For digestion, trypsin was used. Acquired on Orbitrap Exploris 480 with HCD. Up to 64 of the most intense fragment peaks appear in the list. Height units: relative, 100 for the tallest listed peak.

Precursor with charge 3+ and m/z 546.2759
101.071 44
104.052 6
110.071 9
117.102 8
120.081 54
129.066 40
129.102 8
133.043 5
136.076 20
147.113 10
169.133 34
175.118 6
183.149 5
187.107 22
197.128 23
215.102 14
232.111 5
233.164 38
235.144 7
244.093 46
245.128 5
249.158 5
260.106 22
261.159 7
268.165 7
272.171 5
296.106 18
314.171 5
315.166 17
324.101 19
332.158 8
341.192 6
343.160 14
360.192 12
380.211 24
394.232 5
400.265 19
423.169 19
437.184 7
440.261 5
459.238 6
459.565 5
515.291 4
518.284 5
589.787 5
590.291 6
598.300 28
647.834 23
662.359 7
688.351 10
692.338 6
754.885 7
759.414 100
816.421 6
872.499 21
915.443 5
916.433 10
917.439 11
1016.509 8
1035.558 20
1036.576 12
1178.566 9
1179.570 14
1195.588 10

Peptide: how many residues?
Residue count: 14.

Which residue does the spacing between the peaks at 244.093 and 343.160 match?
The gap amounts to 99.067; the matching residue is valine (V) at residue mass 99.068.

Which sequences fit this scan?
1. GADVVC[+57.0215]YLPFDKPR: very strong, 99%

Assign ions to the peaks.
a2 (101.071), F immonium (120.081), b2 (129.066), C(cam) immonium (133.043), Y immonium (136.076), y1 (175.118), internal-DV-CO (187.107), internal-DV (215.102), internal-VC[+57.0215]-CO (232.111), b3 (244.093), internal-PF (245.128), internal-VC[+57.0215] (260.106), y2 (272.171), internal-C[+57.0215]Y-CO (296.106), internal-DVV (314.171), a4 (315.166), internal-C[+57.0215]Y (324.101), b4 (343.160), y6++ (380.211), y3 (400.265), internal-VC[+57.0215]Y (423.169), internal-C[+57.0215]YL (437.184), y4 (515.291), y8++ (518.284), y9-NH3++ (589.787), y9-NH3++ 13C (590.291), y9++ (598.300), y10++ (647.834), y5 (662.359), y12++ (754.885), y6 (759.414), y7 (872.499), y8 (1035.558), y9-NH3 (1178.566), y9 (1195.588)

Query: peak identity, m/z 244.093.
The m/z 244.093 peak is b3, meaning the first 3 residues (GAD), charge 1+.

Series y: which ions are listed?
y1, y2, y3, y4, y5, y6, y7, y8, y9, y10 and y12.